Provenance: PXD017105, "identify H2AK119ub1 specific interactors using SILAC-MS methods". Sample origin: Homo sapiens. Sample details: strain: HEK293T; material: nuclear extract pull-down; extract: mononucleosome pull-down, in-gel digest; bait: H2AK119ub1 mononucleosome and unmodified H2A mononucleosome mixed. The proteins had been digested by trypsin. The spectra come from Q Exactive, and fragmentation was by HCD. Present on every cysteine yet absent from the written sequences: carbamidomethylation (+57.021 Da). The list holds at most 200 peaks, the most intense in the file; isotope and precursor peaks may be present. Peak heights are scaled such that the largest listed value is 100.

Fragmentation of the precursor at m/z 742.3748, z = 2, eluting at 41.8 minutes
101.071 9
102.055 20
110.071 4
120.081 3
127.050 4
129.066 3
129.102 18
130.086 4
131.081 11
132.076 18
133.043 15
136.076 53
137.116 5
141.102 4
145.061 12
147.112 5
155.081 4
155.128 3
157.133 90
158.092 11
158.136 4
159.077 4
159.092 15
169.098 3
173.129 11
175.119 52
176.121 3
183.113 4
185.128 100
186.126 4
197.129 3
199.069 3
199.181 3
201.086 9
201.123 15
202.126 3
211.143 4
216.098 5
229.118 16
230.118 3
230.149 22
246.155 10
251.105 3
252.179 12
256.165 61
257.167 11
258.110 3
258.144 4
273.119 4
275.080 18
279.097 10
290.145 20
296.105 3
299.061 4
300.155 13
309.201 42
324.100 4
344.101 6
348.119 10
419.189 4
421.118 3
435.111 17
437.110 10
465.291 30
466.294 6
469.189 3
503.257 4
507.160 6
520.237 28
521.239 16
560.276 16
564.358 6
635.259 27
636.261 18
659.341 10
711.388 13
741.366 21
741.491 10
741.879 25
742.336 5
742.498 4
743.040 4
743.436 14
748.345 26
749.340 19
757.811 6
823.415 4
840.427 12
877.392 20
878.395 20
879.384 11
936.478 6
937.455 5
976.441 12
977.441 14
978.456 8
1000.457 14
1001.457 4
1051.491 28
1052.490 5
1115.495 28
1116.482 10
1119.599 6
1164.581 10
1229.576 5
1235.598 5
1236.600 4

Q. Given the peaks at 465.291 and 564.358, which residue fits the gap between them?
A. Subtraction gives 99.067, which matches the residue mass of valine (V) (99.068).

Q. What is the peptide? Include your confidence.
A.
1) ALALDCEM[Oxidation]VGVGPK[Label:13C(6)15N(2)] (high, 99%)

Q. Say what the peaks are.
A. imm. E 102.06; imm. C(cam) 133.04; y1-H2O 137.12; y1 155.13; a2 157.13; a2 isotope 158.14; b2 185.13; y2 252.18; b3 256.17; b3 isotope 257.17; internal ALD 300.16; y3 309.20; y5 465.29; y5 isotope 466.29; y6 564.36; y7 711.39; y8-NH3 823.42; y8 840.43; y9 1000.46; y9 isotope 1001.46; y10-CH4SO 1051.49; y10-CH4SO isotope 1052.49; y10 1115.50; y11-CH4SO 1164.58

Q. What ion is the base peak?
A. Ion b2 is the peak at m/z 185.128: the first 2 residues (AL), charge 1+.

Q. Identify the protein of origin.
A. RNA exonuclease 4 (REXO4, Q9GZR2), residues 243 to 256.

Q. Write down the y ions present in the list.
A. y1, y2, y3, y5, y6, y7, y8, y9 and y10.

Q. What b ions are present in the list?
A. b2 and b3.